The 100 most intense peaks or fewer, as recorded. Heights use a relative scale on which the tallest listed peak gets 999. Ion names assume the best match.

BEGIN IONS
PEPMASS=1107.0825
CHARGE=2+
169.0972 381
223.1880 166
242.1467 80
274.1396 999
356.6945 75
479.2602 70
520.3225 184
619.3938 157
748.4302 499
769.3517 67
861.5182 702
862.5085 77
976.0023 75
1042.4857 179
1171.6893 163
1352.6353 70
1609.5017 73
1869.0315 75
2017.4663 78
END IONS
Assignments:
  274.1396 y3
  861.5182 b7
  748.4302 b6
  169.0972 internal-PA
  520.3225 b4
  1042.4857 y13
  1171.6893 b11
  619.3938 b5
  479.2602 internal-LHVE
  1352.6353 y17
Putative peptide: (+43.01)-ILLHVEIPAAAPATGEGGGAAPAS 0.40
Neutral mass: 2212.150 Da

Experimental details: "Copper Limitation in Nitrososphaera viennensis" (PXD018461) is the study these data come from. This one is from Nitrososphaera viennensis EN76. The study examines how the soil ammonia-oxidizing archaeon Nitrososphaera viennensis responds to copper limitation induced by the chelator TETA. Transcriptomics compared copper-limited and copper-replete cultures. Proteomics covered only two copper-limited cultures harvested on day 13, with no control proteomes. Protein digestion was performed with trypsin. The mass spectrometer was Q Exactive Plus. The peak lists were processed by MaxQuant, which moves fragments of known charge to their 1+ m/z.